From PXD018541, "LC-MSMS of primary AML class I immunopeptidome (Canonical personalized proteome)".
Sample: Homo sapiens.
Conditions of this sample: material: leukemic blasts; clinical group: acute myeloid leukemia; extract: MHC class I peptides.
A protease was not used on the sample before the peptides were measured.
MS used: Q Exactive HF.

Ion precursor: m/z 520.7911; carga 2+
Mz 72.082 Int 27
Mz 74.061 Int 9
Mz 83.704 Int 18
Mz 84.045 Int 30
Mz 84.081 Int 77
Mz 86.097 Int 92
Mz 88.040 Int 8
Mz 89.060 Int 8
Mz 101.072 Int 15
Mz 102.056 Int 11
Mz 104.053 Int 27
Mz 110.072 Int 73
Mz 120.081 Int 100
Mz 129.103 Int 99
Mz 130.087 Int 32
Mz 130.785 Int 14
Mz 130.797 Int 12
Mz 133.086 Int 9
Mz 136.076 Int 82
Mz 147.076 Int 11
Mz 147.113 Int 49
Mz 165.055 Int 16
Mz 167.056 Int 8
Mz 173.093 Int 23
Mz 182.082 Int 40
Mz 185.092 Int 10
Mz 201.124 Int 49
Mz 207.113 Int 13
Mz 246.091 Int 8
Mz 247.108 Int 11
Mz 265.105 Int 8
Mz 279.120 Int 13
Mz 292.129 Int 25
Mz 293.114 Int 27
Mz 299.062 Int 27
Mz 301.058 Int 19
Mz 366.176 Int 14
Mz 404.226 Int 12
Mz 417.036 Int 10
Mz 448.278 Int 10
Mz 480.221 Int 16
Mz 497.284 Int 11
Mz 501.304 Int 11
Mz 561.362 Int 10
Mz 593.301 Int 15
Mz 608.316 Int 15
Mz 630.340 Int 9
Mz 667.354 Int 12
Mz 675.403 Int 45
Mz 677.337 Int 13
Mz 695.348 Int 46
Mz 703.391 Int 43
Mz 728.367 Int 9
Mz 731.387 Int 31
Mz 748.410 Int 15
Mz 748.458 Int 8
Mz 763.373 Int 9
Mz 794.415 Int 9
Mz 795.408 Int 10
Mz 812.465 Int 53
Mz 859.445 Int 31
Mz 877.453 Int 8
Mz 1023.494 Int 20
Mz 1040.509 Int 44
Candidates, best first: {"DIHNISTLK": 0.99}
Modifications: none
Precursor error: +1.4 ppm
Intensity explained: 40%
Bonds covered: 5 of 8
Protein: 5'-3' exoribonuclease 1 (XRN1, Q8IZH2)
Location: 491-499
Precursor neutral mass: 1039.568 Da
Identified fragments: 74.06 immonium T, 84.08 immonium K-NH3, 86.10 immonium L/I, 88.04 a(1), 110.07 immonium H, 129.10 y(1)-H2O, 130.09 y(1)-NH3, 147.11 y(1), 201.12 a(2), 366.18 b(3), 448.28 y(4), 480.22 b(4), 561.36 y(5), 593.30 b(5), 675.40 y(6), 763.37 b(7)-H2O, 812.47 y(7)